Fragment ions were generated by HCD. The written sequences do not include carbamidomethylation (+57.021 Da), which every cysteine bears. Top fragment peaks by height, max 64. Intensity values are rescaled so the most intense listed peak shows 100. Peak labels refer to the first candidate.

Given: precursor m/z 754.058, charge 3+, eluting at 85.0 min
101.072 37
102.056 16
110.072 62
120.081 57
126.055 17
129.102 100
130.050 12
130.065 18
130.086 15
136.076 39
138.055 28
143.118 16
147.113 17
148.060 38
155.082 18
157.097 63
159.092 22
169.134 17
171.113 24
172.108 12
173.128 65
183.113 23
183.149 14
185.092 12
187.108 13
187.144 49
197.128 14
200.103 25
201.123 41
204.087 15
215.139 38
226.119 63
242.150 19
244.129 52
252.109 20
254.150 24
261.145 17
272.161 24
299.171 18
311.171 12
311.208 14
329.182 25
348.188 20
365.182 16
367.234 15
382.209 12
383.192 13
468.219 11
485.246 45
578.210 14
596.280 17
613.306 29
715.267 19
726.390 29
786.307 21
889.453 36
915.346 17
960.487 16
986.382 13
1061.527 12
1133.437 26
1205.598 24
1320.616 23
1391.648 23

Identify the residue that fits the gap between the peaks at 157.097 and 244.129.
A difference of 87.032 is observed; it matches serine (S), residue mass 87.032.

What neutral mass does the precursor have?
2259.152 Da = 3 × (m/z − 1.00728).

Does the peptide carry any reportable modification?
None.

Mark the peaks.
{"a2": 129.102, "internal SL-CO": 173.128, "b3-H2O": 226.119, "b2": 157.097, "immonium H": 110.072, "b3": 244.129, "internal TL-CO": 187.144, "y4": 485.246, "internal SL": 201.123, "immonium Y": 136.076, "internal TL": 215.139, "immonium Q": 101.072, "y7": 889.453, "y6": 726.390, "y5": 613.306, "internal SLQ": 329.182, "internal QA": 200.103, "internal AV": 171.113, "internal AVT": 272.161, "internal AVT-H2O": 254.150, "y11": 1205.598, "y13": 1391.648, "internal SL-H2O": 183.113, "y12": 1320.616, "internal HN": 252.109, "y3": 348.188, "internal LQ": 242.150, "internal QAV": 299.171, "y1": 147.113, "y5-NH3": 596.280, "y8": 960.487, "internal AV-CO": 143.118, "y1-NH3": 130.086, "internal TL-H2O": 197.128, "internal VS": 187.108, "internal QA-CO": 172.108, "internal SLQ-H2O": 311.171, "y4-NH3": 468.219}

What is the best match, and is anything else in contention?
{"GVSLQAVTLADGSTAYIQHNSK": 0.99}

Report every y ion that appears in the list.
y1, y3, y4, y5, y6, y7, y8, y11, y12 and y13.